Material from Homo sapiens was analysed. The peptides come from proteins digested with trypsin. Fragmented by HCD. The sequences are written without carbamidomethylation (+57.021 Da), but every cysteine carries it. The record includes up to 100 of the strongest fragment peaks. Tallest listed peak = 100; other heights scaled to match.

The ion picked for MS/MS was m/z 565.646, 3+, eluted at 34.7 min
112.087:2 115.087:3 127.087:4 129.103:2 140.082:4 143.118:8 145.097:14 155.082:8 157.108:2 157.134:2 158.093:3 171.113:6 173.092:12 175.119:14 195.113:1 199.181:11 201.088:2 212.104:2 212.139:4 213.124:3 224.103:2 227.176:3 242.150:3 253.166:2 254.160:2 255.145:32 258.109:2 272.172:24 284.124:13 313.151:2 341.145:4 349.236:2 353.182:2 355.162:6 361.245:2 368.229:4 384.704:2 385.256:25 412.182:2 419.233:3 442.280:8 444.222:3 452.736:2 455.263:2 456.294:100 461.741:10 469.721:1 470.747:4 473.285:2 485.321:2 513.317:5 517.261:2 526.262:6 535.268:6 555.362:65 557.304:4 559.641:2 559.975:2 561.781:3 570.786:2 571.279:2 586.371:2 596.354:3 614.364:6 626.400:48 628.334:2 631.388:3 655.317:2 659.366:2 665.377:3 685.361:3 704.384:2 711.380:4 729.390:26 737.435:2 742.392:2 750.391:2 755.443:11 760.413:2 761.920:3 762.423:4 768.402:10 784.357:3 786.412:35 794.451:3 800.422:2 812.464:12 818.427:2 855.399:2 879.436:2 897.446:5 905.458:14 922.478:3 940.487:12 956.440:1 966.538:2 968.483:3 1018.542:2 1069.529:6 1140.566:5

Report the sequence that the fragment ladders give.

The 3+ precursor ion, m/z 565.646, has neutral mass 1693.916 Da.

The y-ion series, read from the C-terminus, with a start of 19.018 (water plus a proton):
y1 175.119: +156.101 = R
y2 272.172: +97.053 = P
y3 385.256: +113.084 = L/I
y4 456.294: +71.038 = A
y5 555.362: +99.068 = V
y6 626.400: +71.038 = A
y7 755.443: +129.043 = E
y8 812.464: +57.021 = G
y10 966.538: +154.074 = a gap, perhaps G + P
From the last y ion up to MH+: 728.39 = unidentified residues

b series, N-terminal residue first, counted from a proton (1.007):
b2 173.092: +172.085 = a gap, perhaps A + T
b4 442.280: +269.188 = a gap, perhaps L/I + R
b5 513.317: +71.037 = A
b6 614.364: +101.047 = T
b7 729.390: +115.026 = D
b8 786.412: +57.022 = G
b10 940.487: +154.075 = a gap, perhaps G + P
b11 1069.529: +129.042 = E
b12 1140.566: +71.037 = A

Across the two ladders, b 786.412 to the complement of y 812.464: 97.05 = P

Sequence with mass gaps: [gap 172.085][gap 269.188]ATDGPGEAVALPR. Read L as L or I.

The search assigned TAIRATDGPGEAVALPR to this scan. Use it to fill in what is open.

Gap 172.085 -> TA (172.085)
Gap 269.188 -> IR (269.185)
The whole peptide comes to 1693.911 Da, against 1693.916 measured.

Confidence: 0.99
Fragment assignments:
112.087  Imm-R-NH3
143.118  int(AV-CO)
145.097  a2
155.082  b2-H2O
157.108  y1-H2O
158.093  y1-NH3
171.113  int(AV)
173.092  b2
175.119  y1
201.088  int(EA)
212.104  int(GPG)
242.150  int(AVA)
254.160  y2-H2O
255.145  y2-NH3
258.109  int(GEA)
272.172  y2
284.124  int(PGE)
341.145  int(GPGE)
355.162  int(PGEA)
368.229  y3-NH3
384.704  b8-H2O++
385.256  y3
442.280  b4
444.222  int(RATD)
455.263  y9++
456.294  y4
461.741  b10-H2O++
470.747  b10++
485.321  a5
513.317  b5
526.262  b11-H2O++
535.268  b11++
555.362  y5
559.641  p-H2O+++
559.975  p-NH3+++
561.781  b12-H2O++
570.786  b12++
586.371  a6
596.354  b6-H2O
614.364  b6
626.400  y6
711.380  b7-H2O
729.390  b7
737.435  y7-H2O
755.443  y7
761.920  y15++
762.423  y15++ 13C
768.402  b8-H2O
786.412  b8
794.451  y8-H2O
812.464  y8
922.478  b10-H2O
940.487  b10
966.538  y10
1069.529  b11
1140.566  b12